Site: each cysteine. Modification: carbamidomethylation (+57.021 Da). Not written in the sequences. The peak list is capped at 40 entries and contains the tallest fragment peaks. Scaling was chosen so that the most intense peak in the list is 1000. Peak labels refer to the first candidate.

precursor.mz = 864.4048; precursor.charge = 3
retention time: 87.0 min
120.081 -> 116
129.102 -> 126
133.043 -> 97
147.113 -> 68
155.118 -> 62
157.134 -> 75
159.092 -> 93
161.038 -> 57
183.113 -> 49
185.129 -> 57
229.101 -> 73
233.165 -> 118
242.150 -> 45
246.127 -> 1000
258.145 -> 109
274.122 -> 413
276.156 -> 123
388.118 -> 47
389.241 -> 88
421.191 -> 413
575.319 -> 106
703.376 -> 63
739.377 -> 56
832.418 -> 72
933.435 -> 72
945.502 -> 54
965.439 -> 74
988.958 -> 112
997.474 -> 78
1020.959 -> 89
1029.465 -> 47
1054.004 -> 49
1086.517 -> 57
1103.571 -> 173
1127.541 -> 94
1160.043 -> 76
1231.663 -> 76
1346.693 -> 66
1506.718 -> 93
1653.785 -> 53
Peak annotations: 147.11 is y(1) +K | 276.16 is y(2) +E | 389.24 is y(3) +I | 575.32 is y(4) +W | 703.38 is y(5) +Q | 832.42 is y(6) +E | 945.50 is y(7) +L | 1103.57 is y(9) +GT | 1231.66 is y(10) +K | 1346.69 is y(11) +D | 1506.72 is y(12) +C | 1653.79 is y(13) +F | 965.44 is y(15)²⁺ +M[+15.9949]E | 1029.47 is y(16)²⁺ +Q | 274.12 is b(2) +CL | 421.19 is b(3) +F | 129.10 is y(1)-H2O | 258.15 is y(2)-H2O | 933.44 is y(15)-CH4SO²⁺ | 997.47 is y(16)-CH4SO²⁺ | 1020.96 is y(16)-NH3²⁺ | 133.04 is a(1) | 246.13 is a(2) | 242.15 is int(IQ) | 120.08 is imm(F) | 159.09 is imm(W)
Top candidate: CLFIQM[+15.9949]EFCDKGTLEQWIEK
Match probability: 99%
Alternative assignments: none found
Modified residues: oxidation on M6
Elemental formula: C115H175N27O35S3
Intensity explained: 80%
Cleavages seen: 16 of 19
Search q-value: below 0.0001
Organism: Homo sapiens
Order taken from the database: C1-L2, M6-E7, G12-T13

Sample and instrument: The sample derives from Homo sapiens. Sample details: strain: HEK293 (PKR suppressed); material: cells; time: 48 h after transfection; extract: GFP-Trap pull-down, tryptic digest. Peptides were produced with trypsin as the protease. Instrument | Orbitrap Fusion.